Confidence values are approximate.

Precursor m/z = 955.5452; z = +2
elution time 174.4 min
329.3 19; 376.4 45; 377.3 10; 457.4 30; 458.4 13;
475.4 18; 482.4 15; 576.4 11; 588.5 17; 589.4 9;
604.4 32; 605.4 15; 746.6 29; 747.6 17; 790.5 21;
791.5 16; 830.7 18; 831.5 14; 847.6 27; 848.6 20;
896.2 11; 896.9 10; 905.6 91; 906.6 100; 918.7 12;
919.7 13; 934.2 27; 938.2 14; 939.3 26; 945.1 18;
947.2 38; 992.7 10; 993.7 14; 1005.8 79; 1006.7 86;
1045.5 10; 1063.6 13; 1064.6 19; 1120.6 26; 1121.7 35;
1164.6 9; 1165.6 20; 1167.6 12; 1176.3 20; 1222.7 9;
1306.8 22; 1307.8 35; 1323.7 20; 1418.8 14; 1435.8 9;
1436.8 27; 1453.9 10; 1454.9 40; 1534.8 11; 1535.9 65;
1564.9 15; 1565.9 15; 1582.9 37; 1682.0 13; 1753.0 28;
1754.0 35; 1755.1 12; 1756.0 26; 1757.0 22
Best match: [+229.1629]-VQFWDSATGTLVK[+229.1629]
Confidence in the match: 99%
Theoretical neutral mass: 1909.0715 Da | Cleavages seen: 11 of 12 | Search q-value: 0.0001 | Residues whose order the peaks leave open: G9-T10
Ion assignments: b1 at 329.3; y1 at 376.4; y1 iso1 at 377.3; b2 at 457.4; y2 at 475.4; a3 at 576.4; y3 at 588.5; b3 at 604.4; b3 iso1 at 605.4; y5 at 746.6; y5 iso1 at 747.6; b4 at 790.5; y6 at 847.6; b5 at 905.6; y7 at 918.7; b6 at 992.7; y8 at 1005.8; b7-H2O at 1045.5; b7 at 1063.6; y9 at 1120.6; b8 at 1164.6; y10 at 1306.8; b11-NH3 at 1418.8; b11 at 1435.8; y11-NH3 at 1436.8; y11 at 1453.9; b12 at 1534.8; y12-NH3 at 1564.9; y12-NH3 iso1 at 1565.9

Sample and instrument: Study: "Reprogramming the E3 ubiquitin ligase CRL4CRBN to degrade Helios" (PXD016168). Species sampled: Homo sapiens. The sample: run type: fraction series; strain: Jurkat; material: cells; health: T-cell acute lymphoblastic leukemia cell line; time: 4 hours; tmt channels: vehicle (DMSO) x3, ALV1 1 µM, ALV2 1 µM; fraction: 12. The digest was prepared with trypsin. Spectra were recorded on Orbitrap Fusion Lumos using CID fragmentation. The fragment scans are low resolution (about ±0.5 m/z).